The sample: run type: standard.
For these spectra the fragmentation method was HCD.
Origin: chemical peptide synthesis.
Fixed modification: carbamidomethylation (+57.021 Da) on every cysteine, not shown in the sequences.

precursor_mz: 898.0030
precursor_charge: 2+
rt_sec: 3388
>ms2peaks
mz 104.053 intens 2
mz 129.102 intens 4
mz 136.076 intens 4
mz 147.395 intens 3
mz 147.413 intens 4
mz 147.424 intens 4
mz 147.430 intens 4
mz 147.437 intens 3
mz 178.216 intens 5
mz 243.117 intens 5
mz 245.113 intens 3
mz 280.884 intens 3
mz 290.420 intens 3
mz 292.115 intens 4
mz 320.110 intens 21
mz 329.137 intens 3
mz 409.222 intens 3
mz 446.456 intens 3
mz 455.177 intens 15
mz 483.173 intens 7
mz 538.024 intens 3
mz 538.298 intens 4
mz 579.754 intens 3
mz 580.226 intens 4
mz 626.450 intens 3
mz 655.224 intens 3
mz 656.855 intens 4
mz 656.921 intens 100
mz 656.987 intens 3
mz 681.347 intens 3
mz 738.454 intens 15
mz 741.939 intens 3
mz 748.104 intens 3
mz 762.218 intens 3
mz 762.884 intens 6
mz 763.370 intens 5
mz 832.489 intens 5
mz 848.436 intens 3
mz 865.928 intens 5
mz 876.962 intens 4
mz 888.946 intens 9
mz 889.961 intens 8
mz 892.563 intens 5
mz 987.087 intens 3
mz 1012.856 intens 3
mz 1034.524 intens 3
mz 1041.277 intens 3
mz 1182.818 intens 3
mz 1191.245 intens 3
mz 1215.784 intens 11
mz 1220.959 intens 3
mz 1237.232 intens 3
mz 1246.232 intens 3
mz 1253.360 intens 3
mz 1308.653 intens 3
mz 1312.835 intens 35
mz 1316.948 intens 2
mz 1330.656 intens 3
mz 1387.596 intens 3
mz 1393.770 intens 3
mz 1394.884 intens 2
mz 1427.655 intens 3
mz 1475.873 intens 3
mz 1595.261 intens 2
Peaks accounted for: y(4) at 538.298, y(7) +LKI at 892.563, y(10) +PLL at 1215.784, y(11) +P at 1312.835, y(11)(2+) at 656.921, y(12)(2+) +Y at 738.454, y(14)(2+) +GM at 832.489, b(3) +MGM at 320.110, b(4) +Y at 483.173, b(5) +P at 580.226, a(3) at 292.115, a(4) at 455.177, Imm-M at 104.053, Imm-Y at 136.076
Likeliest peptide: MGMYPPLLLKIYLSR
Estimated confidence: very likely
Chemical formula: C85H139N19O19S2
Precursor mass error: -1.2 ppm